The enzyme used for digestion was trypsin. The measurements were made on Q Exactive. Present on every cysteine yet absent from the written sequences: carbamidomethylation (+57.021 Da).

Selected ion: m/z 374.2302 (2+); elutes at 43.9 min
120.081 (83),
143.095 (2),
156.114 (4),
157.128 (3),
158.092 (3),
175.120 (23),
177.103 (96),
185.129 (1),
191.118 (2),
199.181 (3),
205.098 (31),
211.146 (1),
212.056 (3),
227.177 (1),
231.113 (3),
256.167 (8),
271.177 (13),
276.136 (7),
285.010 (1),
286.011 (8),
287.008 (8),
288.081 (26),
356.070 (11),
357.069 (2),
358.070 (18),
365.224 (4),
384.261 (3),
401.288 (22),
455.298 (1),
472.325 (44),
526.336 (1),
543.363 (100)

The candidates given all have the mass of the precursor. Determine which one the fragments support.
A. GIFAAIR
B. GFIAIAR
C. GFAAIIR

Result: C, GFAAIIR. Looking at matched b and y ions, we get 1 for A, 3 for B and 6 for C.

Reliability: 99%
What each peak is: 120.081 = imm. F; 158.092 = y1-NH3; 175.120 = y1; 177.103 = a2; 185.129 = internal AI; 199.181 = internal II-CO; 205.098 = b2; 227.177 = internal II; 256.167 = internal AAI; 271.177 = y2-NH3; 276.136 = b3; 365.224 = precursor-H2O 2+; 384.261 = y3-NH3; 401.288 = y3; 455.298 = y4-NH3; 472.325 = y4; 526.336 = y5-NH3; 543.363 = y5